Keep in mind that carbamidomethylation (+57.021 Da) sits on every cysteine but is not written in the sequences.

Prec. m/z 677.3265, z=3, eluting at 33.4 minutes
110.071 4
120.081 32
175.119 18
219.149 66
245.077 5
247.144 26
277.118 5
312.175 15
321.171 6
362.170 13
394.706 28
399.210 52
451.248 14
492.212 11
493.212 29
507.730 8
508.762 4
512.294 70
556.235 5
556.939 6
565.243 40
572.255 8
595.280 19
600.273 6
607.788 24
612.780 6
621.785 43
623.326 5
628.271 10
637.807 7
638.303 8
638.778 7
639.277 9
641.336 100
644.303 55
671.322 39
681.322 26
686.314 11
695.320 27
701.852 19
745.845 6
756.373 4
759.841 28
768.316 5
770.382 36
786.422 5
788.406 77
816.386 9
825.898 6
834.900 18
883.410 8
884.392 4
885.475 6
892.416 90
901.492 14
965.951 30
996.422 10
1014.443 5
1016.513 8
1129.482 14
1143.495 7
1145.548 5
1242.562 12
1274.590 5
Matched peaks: 175.12 (y1), 312.18 (y2), 399.21 (y3), 512.29 (y4), 641.34 (y5), 321.17 (y5²⁺), 788.41 (y6), 394.71 (y6²⁺), 901.49 (y7), 451.25 (y7²⁺), 1016.51 (y8), 508.76 (y8²⁺), 1145.55 (y9), 1274.59 (y10), 637.81 (y10²⁺), 701.85 (y11²⁺), 770.38 (y12²⁺), 834.90 (y13²⁺), 556.94 (y13³⁺), 892.42 (y14²⁺), 595.28 (y14³⁺), 965.95 (y15²⁺), 644.30 (y15³⁺), 247.14 (b2), 362.17 (b3), 628.27 (b5), 756.37 (b6), 1014.44 (b8), 507.73 (b8²⁺), 1129.48 (b9), 565.24 (b9²⁺), 1242.56 (b10), 621.79 (b10²⁺), 695.32 (b11²⁺), 759.84 (b12²⁺), 816.39 (b13²⁺), 623.33 (y5-H2O), 825.90 (y13-H2O²⁺), 883.41 (y14-H2O²⁺), 556.24 (b9-H2O²⁺), 612.78 (b10-H2O²⁺), 686.31 (b11-H2O²⁺), 219.15 (a2), 671.32 (precursor-H2O³⁺), 245.08 (int DE), 277.12 (int FE), 110.07 (immonium H), 120.08 (immonium F)
Putative peptide: VFDEHKEEDLFELSHR
Probability: 99%
Chemical formula: C90H132N24O30; Precursor mass error: +1.7 ppm; Backbone bonds with an ion: 15 of 15

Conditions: Fragmentation | HCD. Origin: chemical peptide synthesis.